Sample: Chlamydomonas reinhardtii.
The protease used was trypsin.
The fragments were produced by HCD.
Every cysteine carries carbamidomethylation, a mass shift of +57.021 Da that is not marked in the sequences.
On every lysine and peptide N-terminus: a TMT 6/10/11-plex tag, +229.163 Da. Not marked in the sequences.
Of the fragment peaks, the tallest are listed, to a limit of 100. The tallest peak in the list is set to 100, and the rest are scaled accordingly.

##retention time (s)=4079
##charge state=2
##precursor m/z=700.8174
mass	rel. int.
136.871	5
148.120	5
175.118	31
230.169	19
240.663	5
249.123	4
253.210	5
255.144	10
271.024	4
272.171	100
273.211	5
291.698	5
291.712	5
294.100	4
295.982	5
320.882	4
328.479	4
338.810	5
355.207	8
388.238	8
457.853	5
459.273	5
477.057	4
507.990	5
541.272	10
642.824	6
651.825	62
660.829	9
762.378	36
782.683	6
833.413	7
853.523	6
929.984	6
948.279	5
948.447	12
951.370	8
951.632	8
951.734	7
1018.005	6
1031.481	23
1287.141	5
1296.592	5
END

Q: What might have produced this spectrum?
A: ASASTDADT[Phospho]PR
Certainty: almost certain

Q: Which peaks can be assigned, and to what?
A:
mz,ion
175.118,y1
272.171,y2
388.238,b2
459.273,b3
762.378,b6
833.413,b7
948.447,b8
255.144,y2-NH3
355.207,y3-H3PO4
541.272,y5-H3PO4
1031.481,b9-H3PO4
273.211,a1
651.825,prec-H3PO4++
230.169,whole tag

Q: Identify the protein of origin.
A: EF-hand domain-containing protein (CHLRE_09g413950v5, A0A2K3DFU4), residues 864 to 874.

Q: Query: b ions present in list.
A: b2, b3, b6, b7 and b8.